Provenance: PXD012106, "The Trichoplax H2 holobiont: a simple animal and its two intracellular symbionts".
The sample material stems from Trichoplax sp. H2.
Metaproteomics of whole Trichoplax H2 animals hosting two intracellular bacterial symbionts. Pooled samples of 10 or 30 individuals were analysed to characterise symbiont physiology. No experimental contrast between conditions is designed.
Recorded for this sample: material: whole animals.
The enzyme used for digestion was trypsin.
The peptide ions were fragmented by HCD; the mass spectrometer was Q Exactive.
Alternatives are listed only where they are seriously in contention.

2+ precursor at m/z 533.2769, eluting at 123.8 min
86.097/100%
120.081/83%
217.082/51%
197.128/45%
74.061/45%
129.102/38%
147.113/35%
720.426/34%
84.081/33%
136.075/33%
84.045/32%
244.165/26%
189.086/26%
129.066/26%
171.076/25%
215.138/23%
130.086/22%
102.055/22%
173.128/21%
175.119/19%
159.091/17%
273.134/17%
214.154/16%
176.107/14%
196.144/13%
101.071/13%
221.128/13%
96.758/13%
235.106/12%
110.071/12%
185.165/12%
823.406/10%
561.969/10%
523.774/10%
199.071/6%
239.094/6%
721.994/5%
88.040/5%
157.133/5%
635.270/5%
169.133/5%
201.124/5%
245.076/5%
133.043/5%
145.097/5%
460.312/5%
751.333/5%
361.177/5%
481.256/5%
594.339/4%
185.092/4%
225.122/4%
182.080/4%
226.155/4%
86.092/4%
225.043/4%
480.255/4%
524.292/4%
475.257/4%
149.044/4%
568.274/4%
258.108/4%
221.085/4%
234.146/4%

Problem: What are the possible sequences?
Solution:
  TDEPYTLVK - confident, 98%

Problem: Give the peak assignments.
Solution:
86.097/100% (imm. L/I)
120.081/83% (unknown)
217.082/51% (b2)
197.128/45% (unknown)
74.061/45% (a1)
129.102/38% (y1-18)
147.113/35% (y1)
720.426/34% (y6)
84.081/33% (imm. K-17)
136.075/33% (imm. Y)
84.045/32% (imm. E-18)
244.165/26% (unknown)
189.086/26% (a2)
129.066/26% (unknown)
171.076/25% (unknown)
215.138/23% (unknown)
130.086/22% (y1-17)
102.055/22% (imm. E)
173.128/21% (unknown)
175.119/19% (unknown)
159.091/17% (unknown)
273.134/17% (unknown)
214.154/16% (unknown)
176.107/14% (unknown)
196.144/13% (unknown)
101.071/13% (unknown)
221.128/13% (unknown)
96.758/13% (unknown)
235.106/12% (unknown)
110.071/12% (unknown)
185.165/12% (unknown)
823.406/10% (unknown)
561.969/10% (unknown)
523.774/10% (unknown)
199.071/6% (b2-18)
239.094/6% (unknown)
721.994/5% (unknown)
88.040/5% (imm. D)
157.133/5% (unknown)
635.270/5% (unknown)
169.133/5% (unknown)
201.124/5% (unknown)
245.076/5% (unknown)
133.043/5% (unknown)
145.097/5% (unknown)
460.312/5% (y4)
751.333/5% (unknown)
361.177/5% (unknown)
481.256/5% (unknown)
594.339/4% (unknown)
185.092/4% (unknown)
225.122/4% (unknown)
182.080/4% (unknown)
226.155/4% (unknown)
86.092/4% (unknown)
225.043/4% (unknown)
480.255/4% (unknown)
524.292/4% (unknown)
475.257/4% (internal PYTL)
149.044/4% (unknown)
568.274/4% (unknown)
258.108/4% (unknown)
221.085/4% (unknown)
234.146/4% (unknown)

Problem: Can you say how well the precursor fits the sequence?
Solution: Using the theoretical m/z of 533.2768, one obtains an error of +0.2 ppm.

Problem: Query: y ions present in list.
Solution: y1, y4 and y6.

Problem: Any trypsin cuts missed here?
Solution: Missed cleavages: none.

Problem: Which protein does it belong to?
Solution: Protein kinase domain-containing protein (TRIADDRAFT_29114, B3S534, Trichoplax adhaerens), residues 135 to 143.